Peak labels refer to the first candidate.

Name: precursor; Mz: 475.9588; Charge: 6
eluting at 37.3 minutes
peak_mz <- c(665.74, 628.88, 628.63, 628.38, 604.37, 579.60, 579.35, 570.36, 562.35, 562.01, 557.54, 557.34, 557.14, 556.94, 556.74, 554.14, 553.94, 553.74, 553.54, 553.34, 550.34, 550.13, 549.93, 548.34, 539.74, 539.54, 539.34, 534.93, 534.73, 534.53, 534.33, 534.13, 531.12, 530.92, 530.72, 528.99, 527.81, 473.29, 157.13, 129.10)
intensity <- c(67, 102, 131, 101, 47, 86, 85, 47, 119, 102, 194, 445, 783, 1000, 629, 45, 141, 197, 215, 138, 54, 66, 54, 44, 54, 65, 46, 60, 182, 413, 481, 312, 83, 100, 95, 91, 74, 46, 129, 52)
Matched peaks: a2 157.13, b9++ 527.81, y12+++ 528.99, y13+++ 562.01, y13+++ iso1 562.35, y16+++ 665.74
Top candidate: AIRPVYRPTIVKKRTKRFIRHQS
Assignment confidence: 60%
Precursor neutral mass: 2849.709 Da

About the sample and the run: Source organism: Trichoplusia ni. Conditions of this sample: strain: High Five cells; material: purified recombinant human UBR4/KCMF1/CALM1 complex with copurified insect proteins; extract: HisTrap affinity and size-exclusion purification. Digestion protease: Asp-N. The spectra come from Orbitrap Exploris 480, and fragmentation was by HCD.